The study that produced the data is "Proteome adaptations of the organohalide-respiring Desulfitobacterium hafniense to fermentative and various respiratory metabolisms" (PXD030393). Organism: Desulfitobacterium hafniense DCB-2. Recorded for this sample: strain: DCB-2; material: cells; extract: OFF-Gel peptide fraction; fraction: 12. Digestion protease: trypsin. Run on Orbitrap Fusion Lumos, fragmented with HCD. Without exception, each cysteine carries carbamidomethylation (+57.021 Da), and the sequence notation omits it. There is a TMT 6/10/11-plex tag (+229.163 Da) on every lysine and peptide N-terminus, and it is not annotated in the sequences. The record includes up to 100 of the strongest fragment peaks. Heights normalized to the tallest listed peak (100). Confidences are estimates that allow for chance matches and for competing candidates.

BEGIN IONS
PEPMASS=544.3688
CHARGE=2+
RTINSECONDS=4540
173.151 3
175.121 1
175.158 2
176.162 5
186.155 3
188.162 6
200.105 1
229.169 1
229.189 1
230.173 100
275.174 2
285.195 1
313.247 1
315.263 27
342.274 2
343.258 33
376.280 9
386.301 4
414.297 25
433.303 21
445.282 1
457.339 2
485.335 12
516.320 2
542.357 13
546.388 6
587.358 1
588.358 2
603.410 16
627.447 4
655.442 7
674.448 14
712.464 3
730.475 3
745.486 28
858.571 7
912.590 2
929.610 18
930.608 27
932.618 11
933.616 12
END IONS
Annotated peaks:
376.280,y1 +K
433.303,y2 +G
546.388,y3 +L
603.410,y4 +G
674.448,y5 +A
745.486,y6 +A
343.258,b1 +I
414.297,b2 +A
485.335,b3 +A
542.357,b4 +G
655.442,b5 +L
712.464,b6 +G
315.263,a1
386.301,a2
457.339,a3
627.447,a5
200.105,int(AAG)
230.173,cleaved tag
Putative IDs:
1. IAAGLGK: confident, 99%
Mods: only the fixed ones; Molecular formula: C44[13C]8H92N10[15N]2O12; Calculated monoisotopic mass: 1086.7167 Da; Precursor error: +5.9 ppm; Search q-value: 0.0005; Protein match: Extracellular solute-binding protein family 3 (Dhaf_2296, B8FT93)